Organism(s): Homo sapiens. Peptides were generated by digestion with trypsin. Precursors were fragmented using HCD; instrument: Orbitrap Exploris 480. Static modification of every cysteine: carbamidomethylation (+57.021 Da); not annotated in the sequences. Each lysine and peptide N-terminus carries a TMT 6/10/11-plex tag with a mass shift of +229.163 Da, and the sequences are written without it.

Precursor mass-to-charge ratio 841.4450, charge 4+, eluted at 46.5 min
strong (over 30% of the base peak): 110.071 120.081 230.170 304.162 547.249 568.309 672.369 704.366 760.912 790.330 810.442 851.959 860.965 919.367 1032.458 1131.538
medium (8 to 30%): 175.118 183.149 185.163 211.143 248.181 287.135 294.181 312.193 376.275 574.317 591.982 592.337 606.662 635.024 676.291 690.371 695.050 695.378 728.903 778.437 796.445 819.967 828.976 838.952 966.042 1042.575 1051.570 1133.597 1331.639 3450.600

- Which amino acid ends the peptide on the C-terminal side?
  Arginine, i.e. R.

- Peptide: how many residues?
  The peptide has 28 residues.

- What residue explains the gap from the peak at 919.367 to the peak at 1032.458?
  Subtraction gives 113.091, which matches the residue mass of leucine or isoleucine (L/I) (113.084).

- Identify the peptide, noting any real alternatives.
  {"SILQM[+15.9949]SLDHHIVTPLTSLVIENEAGDER": "99%"}

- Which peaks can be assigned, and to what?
  110.071 = imm H | 175.118 = y1 | 183.149 = int PL-CO | 211.143 = int PL | 230.170 = whole tag | 287.135 = y2-NH3 | 294.181 = int TPL-H2O | 304.162 = y2 | 312.193 = int TPL | 547.249 = y5 | 574.317 = b13 3+ | 606.662 = b14 3+ | 676.291 = y6 | 704.366 = b10 2+ | 760.912 = b11 2+ | 790.330 = y7 | 810.442 = b12 2+ | 851.959 = b13-H2O 2+ | 860.965 = b13 2+ | 919.367 = y8 | 966.042 = b15 2+ | 1032.458 = y9 | 1051.570 = b17-NH3 2+ | 1131.538 = y10 | 1133.597 = b8 | 1331.639 = y12

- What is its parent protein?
  Inter-alpha-trypsin inhibitor heavy chain H2 (ITIH2, P19823), residues 611 to 638.